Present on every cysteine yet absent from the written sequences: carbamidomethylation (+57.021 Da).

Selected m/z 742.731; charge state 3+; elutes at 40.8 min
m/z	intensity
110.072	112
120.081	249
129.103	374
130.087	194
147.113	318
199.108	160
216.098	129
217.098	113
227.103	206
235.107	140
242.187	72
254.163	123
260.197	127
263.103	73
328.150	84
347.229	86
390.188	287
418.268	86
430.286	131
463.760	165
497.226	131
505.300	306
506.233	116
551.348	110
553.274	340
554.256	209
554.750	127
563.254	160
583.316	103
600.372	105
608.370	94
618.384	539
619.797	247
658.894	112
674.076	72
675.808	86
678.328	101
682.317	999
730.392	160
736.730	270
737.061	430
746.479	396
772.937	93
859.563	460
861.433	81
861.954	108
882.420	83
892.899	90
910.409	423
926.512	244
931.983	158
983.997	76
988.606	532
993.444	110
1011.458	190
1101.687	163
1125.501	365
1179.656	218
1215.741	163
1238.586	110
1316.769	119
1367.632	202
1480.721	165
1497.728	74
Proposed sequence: RPSPDEPMTNLELKISASLK
Match confidence: 99%
Mods: none; Chemical formula: C96H164N26O32S; Calculated mass: 2225.1726 Da; Intensity explained: 79%; Bonds covered: 16 of 19; From protein: Cysteine and histidine-rich domain-containing protein 1 (CHORDC1, Q9UHD1); Order not fixed by the main ion series: R1-P2, S3-D5
Peak labels:
mz,ion
147.113,y1
260.197,y2
347.229,y3
418.268,y4
505.300,y5
618.384,y6
746.479,y7
859.563,y8
430.286,y8 2+
988.606,y9
1101.687,y10
551.348,y10 2+
1215.741,y11
608.370,y11 2+
1316.769,y12
658.894,y12 2+
772.937,y14 2+
254.163,b2
553.274,b5
682.317,b6
390.188,b7 2+
910.409,b8
1011.458,b9
506.233,b9 2+
1125.501,b10
563.254,b10 2+
1238.586,b11
619.797,b11 2+
1367.632,b12
1480.721,b13
983.997,b18 2+
129.103,y1-H2O
130.087,y1-NH3
242.187,y2-H2O
600.372,y6-H2O
993.444,b9-H2O
497.226,b9-H2O 2+
675.808,b12-NH3 2+
882.420,a8
736.730,precursor-H2O 3+
737.061,precursor-NH3 3+
199.108,internal-EP-CO
216.098,internal-TN
227.103,internal-EP

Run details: Biological source: Homo sapiens. Digestion was done with trypsin. Spectra were acquired by HCD fragmentation.